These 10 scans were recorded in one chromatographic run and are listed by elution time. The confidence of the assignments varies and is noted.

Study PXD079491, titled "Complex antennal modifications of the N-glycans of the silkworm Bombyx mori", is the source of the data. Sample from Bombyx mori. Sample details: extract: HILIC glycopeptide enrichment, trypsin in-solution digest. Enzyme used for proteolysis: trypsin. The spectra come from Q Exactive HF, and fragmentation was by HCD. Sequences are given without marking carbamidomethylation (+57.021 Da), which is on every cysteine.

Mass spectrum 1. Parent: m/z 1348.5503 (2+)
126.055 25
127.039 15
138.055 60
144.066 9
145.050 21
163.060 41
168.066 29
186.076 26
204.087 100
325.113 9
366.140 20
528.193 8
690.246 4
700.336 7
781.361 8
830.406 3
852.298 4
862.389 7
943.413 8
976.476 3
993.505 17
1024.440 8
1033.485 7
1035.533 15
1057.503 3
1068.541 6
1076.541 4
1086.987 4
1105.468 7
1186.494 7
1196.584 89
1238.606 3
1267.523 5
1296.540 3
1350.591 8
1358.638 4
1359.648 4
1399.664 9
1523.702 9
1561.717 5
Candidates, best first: no confident match

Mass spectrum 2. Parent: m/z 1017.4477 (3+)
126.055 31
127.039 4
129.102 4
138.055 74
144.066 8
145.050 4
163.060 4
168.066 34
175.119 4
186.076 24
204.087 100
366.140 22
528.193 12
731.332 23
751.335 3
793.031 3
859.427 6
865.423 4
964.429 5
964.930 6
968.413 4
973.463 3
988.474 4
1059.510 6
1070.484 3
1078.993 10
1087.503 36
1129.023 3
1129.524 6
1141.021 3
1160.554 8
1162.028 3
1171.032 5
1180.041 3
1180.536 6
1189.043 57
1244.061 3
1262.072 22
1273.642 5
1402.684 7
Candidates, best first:
#1 N[+876.3223]NTDNNVELTAEKPSENER 90%
PTMs: an N-glycan of composition HexNAc2Hex2Fuc1 on N1
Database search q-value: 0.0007
Peak assignments:
175.119 y1
731.332 y6
859.427 y7
988.474 y8
1059.510 y9
1160.554 y10
1273.642 y11
1402.684 y12
865.423 y15++
973.463 y17++
138.055 ox HexNAc fragment
144.066 ox HexNAc fragment
168.066 ox HexNAc-2H2O
186.076 ox HexNAc-H2O
204.087 ox HexNAc
366.140 ox HexHexNAc
528.193 ox Hex2HexNAc
793.031 Y1+++
1087.503 Y0++
1189.043 Y1++
1262.072 Y1+Fuc++

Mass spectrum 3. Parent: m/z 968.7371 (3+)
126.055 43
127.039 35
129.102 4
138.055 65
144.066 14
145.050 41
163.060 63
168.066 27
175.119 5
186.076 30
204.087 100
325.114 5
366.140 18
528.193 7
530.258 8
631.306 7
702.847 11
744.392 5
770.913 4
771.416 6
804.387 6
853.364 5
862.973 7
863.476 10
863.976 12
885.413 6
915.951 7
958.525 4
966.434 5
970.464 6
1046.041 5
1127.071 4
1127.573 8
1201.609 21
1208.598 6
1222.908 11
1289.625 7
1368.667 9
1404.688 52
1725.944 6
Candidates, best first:
#1 N[+1702.5813]ETLLTPEER 90%
PTMs: an N-glycan of composition HexNAc2Hex8 on N1
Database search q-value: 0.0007
Protein: BOS complex subunit NCLN (A0A8R1WPS8)
Peak assignments:
175.119 y1
530.258 y4
631.306 y5
744.392 y6
958.525 y8
138.055 ox HexNAc fragment
144.066 ox HexNAc fragment
168.066 ox HexNAc-2H2O
186.076 ox HexNAc-H2O
204.087 ox HexNAc
366.140 ox HexHexNAc
528.193 ox Hex2HexNAc
702.847 Y1++
804.387 Y2++
885.413 Y3++
966.434 Y4++
1201.609 Y0
1404.688 Y1

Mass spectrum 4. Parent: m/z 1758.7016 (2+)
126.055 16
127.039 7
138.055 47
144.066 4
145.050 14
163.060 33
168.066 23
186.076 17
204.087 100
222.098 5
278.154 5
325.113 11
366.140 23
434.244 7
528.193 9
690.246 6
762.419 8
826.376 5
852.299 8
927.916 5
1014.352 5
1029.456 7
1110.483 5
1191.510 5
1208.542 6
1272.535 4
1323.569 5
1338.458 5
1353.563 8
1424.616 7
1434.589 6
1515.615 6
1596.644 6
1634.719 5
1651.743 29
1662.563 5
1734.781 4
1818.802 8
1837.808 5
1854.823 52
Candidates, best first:
#1 N[+1864.6342]LTDCNGDSQIGVMK 90%
PTMs: an N-glycan of composition HexNAc2Hex9 on N1
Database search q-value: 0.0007
Protein: Glucose-methanol-choline oxidoreductase N-terminal domain-containing protein (101741674, A0A8R2R0S0)
Peak assignments:
278.154 y2
434.244 y4
762.419 y7
1208.542 y11
1323.569 y12
1424.616 y13
1191.510 y11-NH3
138.055 ox HexNAc fragment
144.066 ox HexNAc fragment
168.066 ox HexNAc-2H2O
186.076 ox HexNAc-H2O
204.087 ox HexNAc
366.140 ox HexHexNAc
528.193 ox Hex2HexNAc
826.376 Y0++
927.916 Y1++
1029.456 Y2++
1110.483 Y3++
1272.535 Y5++
1651.743 Y0
1854.823 Y1

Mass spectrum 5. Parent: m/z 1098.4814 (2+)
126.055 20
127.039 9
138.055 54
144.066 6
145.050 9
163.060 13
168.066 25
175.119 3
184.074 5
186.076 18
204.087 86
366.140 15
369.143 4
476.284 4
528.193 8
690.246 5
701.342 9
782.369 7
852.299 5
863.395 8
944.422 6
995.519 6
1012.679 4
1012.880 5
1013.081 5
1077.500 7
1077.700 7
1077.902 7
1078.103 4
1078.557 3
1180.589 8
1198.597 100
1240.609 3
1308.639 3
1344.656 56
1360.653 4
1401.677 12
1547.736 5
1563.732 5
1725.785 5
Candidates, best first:
#1 EYN[+1200.4280]ISITR 90%
PTMs: an N-glycan of composition HexNAc2Hex4Fuc1 on N3
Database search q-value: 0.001
Protein: Collagen IV NC1 domain-containing protein (A0A8R2LTC3)
Peak assignments:
175.119 y1
476.284 y4
138.055 ox HexNAc fragment
144.066 ox HexNAc fragment
168.066 ox HexNAc-2H2O
186.076 ox HexNAc-H2O
204.087 ox HexNAc
366.140 ox HexHexNAc
528.193 ox Hex2HexNAc
701.342 Y2++
782.369 Y3++
863.395 Y4++
944.422 Y5++
995.519 Y0
1198.597 Y1
1344.656 Y1+Fuc
1401.677 Y2
1547.736 Y2+Fuc
1563.732 Y3
1725.785 Y4

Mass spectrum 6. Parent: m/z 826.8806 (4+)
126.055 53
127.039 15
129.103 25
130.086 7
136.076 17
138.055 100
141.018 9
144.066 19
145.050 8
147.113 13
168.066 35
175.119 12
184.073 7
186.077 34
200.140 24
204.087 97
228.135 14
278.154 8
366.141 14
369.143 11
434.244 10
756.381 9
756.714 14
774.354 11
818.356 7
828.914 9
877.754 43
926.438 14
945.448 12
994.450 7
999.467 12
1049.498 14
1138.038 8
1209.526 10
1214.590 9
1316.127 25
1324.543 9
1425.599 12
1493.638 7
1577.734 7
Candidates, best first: no reliable match

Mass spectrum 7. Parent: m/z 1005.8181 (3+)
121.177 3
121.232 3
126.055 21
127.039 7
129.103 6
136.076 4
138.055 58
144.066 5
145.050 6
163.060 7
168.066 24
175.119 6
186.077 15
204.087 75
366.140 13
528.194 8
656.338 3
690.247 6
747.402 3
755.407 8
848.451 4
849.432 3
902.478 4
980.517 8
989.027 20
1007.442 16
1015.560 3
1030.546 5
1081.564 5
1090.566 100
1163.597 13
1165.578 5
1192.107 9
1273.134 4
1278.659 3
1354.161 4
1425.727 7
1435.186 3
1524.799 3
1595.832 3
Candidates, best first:
#1 KQQAEAVFLNTTTQIER with an N-glycan of about 1038 Da, composition not settled 90%
Peak assignments:
175.119 y1
747.402 y6
848.451 y7
656.338 b6
755.407 b7
902.478 b8
1015.560 b9
138.055 ox HexNAc fragment
144.066 ox HexNAc fragment
168.066 ox HexNAc-2H2O
186.077 ox HexNAc-H2O
204.087 ox HexNAc
366.140 ox HexHexNAc
528.194 ox Hex2HexNAc
989.027 Y0++
1090.566 Y1++
1163.597 Y1+Fuc++
1192.107 Y2++
1273.134 Y3++
1354.161 Y4++
1435.186 Y5++

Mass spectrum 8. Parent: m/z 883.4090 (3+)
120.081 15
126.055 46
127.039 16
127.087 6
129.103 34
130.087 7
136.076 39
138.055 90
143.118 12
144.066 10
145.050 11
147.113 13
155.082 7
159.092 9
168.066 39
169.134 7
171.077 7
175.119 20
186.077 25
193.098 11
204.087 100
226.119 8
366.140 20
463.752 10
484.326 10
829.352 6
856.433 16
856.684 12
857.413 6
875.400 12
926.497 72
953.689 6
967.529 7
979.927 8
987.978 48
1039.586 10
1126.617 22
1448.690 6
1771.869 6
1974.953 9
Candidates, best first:
#1 NGCSNLSLPSEEPVIR plus an N-glycan near 876 Da; its composition is open 90%
Peak assignments:
175.119 y1
484.326 y4
926.497 y8
463.752 y8++
1039.586 y9
1126.617 y10
829.352 b8-NH3
138.055 ox HexNAc fragment
144.066 ox HexNAc fragment
168.066 ox HexNAc-2H2O
186.077 ox HexNAc-H2O
204.087 ox HexNAc
366.140 ox HexHexNAc
987.978 Y1++
1771.869 Y0
1974.953 Y1

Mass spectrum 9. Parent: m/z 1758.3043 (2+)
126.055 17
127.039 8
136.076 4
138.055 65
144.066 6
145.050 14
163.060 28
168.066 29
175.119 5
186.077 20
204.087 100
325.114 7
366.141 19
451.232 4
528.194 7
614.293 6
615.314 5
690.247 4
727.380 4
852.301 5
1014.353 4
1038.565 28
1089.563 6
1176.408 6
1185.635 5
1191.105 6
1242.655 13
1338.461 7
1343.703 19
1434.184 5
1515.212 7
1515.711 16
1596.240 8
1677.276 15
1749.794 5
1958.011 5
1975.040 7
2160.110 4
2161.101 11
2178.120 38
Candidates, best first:
#1 QLYNITGFPTLLYFER, glycosylated (about 1541 Da of glycan, composition uncertain) 90%
Peak assignments:
175.119 y1
451.232 y3
614.293 y4
727.380 y5
1038.565 y8
1185.635 y9
1242.655 y10
1343.703 y11
615.314 b5-NH3
138.055 ox HexNAc fragment
144.066 ox HexNAc fragment
168.066 ox HexNAc-2H2O
186.077 ox HexNAc-H2O
204.087 ox HexNAc
366.141 ox HexHexNAc
528.194 ox Hex2HexNAc
1089.563 Y1++
1191.105 Y2++
1434.184 Y5++
1975.040 Y0
2178.120 Y1
136.076 imm(Y)

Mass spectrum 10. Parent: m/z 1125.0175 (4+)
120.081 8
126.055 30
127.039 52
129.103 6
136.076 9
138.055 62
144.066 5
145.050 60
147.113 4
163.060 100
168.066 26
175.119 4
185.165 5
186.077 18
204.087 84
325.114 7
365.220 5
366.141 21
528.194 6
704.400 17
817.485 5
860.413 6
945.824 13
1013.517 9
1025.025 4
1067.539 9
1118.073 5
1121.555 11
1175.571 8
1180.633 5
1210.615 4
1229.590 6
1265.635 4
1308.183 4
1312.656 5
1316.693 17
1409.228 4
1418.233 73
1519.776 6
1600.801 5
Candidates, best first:
#1 LVNASVIEDGGHFLSFELPEIFAK with an N-glycan of about 1865 Da, composition not settled 90%
Peak assignments:
147.113 y1
365.220 y3
704.400 y6
817.485 y7
1180.633 y10
1025.025 y18++
1118.073 y20++
1210.615 y22++
1013.517 b19++
129.103 y1-H2O
1175.571 b12-NH3
185.165 a2
138.055 ox HexNAc fragment
144.066 ox HexNAc fragment
168.066 ox HexNAc-2H2O
186.077 ox HexNAc-H2O
204.087 ox HexNAc
366.141 ox HexHexNAc
528.194 ox Hex2HexNAc
945.824 Y1+++
1067.539 Y3+++
1121.555 Y4+++
1316.693 Y0++
1418.233 Y1++
1519.776 Y2++
1600.801 Y3++
120.081 imm(F)